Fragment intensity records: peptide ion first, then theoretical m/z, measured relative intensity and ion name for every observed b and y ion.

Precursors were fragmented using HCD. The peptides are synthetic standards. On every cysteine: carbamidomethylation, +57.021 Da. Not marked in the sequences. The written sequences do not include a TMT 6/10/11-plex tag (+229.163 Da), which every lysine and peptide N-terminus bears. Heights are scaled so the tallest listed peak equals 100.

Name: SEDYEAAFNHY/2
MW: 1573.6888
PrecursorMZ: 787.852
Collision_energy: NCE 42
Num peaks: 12
182.0812 1 y1
317.2022 10 b1
319.1401 20 y2
433.1830 3 y3
446.2448 13 b2
561.2718 100 b3
724.3351 37 b4
853.3777 87 b5
924.4148 58 b6
995.4519 30 b7
1142.5204 4 b8
1256.5632 2 b9

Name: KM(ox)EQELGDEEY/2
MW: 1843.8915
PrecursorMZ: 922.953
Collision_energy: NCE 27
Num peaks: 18
182.0812 3 y1
311.1237 2 y2
440.1664 1 y3
560.8073 25 b5 2+
587.4281 6 b1
617.3493 35 b6 2+
645.8600 13 b7 2+
703.3735 100 b8 2+
725.2988 5 y6
734.4635 2 b2
767.8948 49 b9 2+
832.4161 92 b10 2+
854.3414 1 y7
863.5061 4 b3
982.4000 2 y8
991.5647 3 b4
1120.6073 5 b5
1233.6913 2 b6

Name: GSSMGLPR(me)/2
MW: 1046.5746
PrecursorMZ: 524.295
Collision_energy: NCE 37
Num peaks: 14
189.1346 32 y1
286.1874 16 y2
287.1917 9 b1
374.2237 6 b2
399.2714 3 y3
456.2929 7 y4
461.2557 13 b3
587.3334 5 y5
592.2962 13 b4
649.3177 100 b5
674.3654 8 y6
761.3975 10 y7
762.4017 91 b6
859.4545 5 b7

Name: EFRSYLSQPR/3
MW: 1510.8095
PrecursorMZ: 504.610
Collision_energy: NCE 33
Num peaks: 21
175.1190 20 y1
244.1348 1 y4 2+
272.1717 21 y2
300.6768 1 y5 2+
331.6948 44 b3 2+
359.2128 51 b1
375.2108 11 b4 2+
400.2303 10 y3
456.7425 10 b5 2+
487.2623 73 y4
503.7751 3 y8 2+
506.2812 11 b2
513.2845 21 b6 2+
556.8005 28 b7 2+
577.3093 100 y9 2+
600.3464 35 y5
620.8298 72 b8 2+
669.3562 11 b9 2+
763.4097 14 y6
850.4418 23 y7
1112.5938 1 b7